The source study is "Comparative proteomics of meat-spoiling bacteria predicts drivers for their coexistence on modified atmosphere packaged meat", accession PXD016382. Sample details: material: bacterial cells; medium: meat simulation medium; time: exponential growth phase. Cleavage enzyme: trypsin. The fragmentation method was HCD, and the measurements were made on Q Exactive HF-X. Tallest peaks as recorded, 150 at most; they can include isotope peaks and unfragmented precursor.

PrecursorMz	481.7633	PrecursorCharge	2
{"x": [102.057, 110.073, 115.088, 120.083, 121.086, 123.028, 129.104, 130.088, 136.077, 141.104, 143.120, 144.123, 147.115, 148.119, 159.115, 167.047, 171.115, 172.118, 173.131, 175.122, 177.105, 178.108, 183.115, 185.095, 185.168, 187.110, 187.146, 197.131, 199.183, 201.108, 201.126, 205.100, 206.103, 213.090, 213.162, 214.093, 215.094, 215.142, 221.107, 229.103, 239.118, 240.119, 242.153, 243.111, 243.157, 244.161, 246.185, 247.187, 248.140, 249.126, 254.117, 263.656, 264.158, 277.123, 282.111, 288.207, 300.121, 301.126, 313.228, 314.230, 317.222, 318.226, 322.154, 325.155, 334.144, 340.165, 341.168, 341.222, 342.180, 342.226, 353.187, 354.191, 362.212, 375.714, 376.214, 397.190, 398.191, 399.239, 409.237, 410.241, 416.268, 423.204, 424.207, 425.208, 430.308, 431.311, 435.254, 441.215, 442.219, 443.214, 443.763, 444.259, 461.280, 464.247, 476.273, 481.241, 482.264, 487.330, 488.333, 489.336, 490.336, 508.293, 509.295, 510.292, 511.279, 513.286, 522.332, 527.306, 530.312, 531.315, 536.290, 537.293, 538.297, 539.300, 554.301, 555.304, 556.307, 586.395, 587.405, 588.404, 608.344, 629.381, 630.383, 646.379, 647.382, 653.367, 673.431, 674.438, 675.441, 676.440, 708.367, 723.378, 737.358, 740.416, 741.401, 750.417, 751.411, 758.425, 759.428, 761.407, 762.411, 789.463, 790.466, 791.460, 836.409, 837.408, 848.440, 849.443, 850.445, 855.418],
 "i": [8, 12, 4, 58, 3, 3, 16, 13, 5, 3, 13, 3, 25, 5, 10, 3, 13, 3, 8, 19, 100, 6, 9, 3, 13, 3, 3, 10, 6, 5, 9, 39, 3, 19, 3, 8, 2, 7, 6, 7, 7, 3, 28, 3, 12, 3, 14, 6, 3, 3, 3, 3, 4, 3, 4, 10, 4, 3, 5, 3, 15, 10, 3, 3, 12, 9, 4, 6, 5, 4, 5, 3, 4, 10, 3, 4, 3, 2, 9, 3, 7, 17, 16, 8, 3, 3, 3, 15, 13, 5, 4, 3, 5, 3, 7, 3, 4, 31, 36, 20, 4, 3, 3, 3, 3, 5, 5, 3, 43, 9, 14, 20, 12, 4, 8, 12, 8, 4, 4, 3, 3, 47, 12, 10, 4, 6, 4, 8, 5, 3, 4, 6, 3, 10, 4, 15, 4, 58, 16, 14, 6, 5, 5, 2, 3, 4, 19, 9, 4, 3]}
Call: GFEVNQLR (prob. 0.99)
Mods: none; Chemical formula: C42H67N13O13; Theoretical neutral mass: 961.4981 Da; Precursor error: +14.4 ppm; Bonds covered: 6 of 7; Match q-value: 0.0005; Neutral mass: 961.512 Da; Residues whose order the peaks leave open: G1-F2
Fragment annotation:
* 102.057 = imm. E
* 120.083 = imm. F
* 121.086 = imm. F isotope
* 175.122 = y1
* 177.105 = a2
* 178.108 = a2 isotope
* 205.100 = b2
* 206.103 = b2 isotope
* 288.207 = y2
* 334.144 = b3
* 342.180 = internal VNQ
* 399.239 = y3-NH3
* 416.268 = y3
* 513.286 = y4-NH3
* 530.312 = y4
* 531.315 = y4 isotope
* 629.381 = y5
* 630.383 = y5 isotope
* 740.416 = y6-H2O
* 741.401 = y6-NH3
* 758.425 = y6
* 759.428 = y6 isotope
Likely interfering peptide: TTHTIPDSVGIAVK [z=3] - y1 147.115, y2 246.185, y3 317.222, b3 340.165, y4 430.308, b4 441.215, y5 487.330, b5 554.301, y7 673.431